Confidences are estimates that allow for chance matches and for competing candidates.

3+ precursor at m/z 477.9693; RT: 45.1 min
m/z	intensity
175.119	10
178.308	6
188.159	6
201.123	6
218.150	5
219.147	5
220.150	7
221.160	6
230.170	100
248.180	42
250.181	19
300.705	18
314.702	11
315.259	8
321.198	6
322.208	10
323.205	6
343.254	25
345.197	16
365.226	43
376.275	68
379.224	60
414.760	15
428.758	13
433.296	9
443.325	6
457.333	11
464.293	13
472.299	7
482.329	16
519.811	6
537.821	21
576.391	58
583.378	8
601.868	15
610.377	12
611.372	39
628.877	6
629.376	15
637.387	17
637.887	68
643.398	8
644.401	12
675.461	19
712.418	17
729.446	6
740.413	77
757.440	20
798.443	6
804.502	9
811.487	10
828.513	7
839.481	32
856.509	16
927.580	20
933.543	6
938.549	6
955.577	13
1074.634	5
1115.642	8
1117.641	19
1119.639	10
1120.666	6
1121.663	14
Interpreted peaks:
376.28 → y1+
576.39 → y3+
675.46 → y4+
804.50 → y5+
933.54 → y6+
343.25 → b1+
250.18 → b2++
314.70 → b3++
757.44 → b4+
379.22 → b4++
856.51 → b5+
428.76 → b5++
955.58 → b6+
482.33 → b2-NH3+
611.37 → b3-NH3+
740.41 → b4-NH3+
839.48 → b5-NH3+
938.55 → b6-NH3+
519.81 → b7-H2O++
315.26 → a1+
729.45 → a4+
828.51 → a5+
927.58 → a6+
472.30 → prec-NH3+++
201.12 → VT internal
230.17 → cleaved tag
Best hit: [TMT6plex]-LREEVVTK[TMT6plex], secure, 99%
Monoisotopic mass: 1430.8863 Da | Error: -0.1 ppm | Bonds covered: 7 of 7 | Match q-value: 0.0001 | Protein match: Ras GTPase-activating-like protein IQGAP2 (Iqgap2, Q3UQ44) | Residues: 807-814 | Organism: Mus musculus | Observed mass: 1430.886 Da

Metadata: organism=Mus musculus. Conditions of this sample: material: jejunal tissue. Peptides were produced with trypsin as the protease. Acquired on Orbitrap Fusion Lumos with HCD.